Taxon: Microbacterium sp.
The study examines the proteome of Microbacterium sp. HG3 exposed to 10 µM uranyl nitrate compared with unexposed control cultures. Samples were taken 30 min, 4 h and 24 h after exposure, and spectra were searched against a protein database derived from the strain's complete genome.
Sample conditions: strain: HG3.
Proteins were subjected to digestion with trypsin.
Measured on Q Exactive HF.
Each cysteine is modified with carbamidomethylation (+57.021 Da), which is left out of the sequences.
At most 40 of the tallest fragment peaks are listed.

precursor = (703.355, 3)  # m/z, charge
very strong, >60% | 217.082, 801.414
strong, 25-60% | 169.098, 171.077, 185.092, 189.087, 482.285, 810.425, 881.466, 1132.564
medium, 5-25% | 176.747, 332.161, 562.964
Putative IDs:
* TDVDSPRPM[Oxidation]LVAGGVDVHAR: tentative
Observed mass: 2107.043 Da
Identified fragments:
482.285: y4
810.425: y8
881.466: y9
217.082: b2
189.087: a2
185.092: int(SP)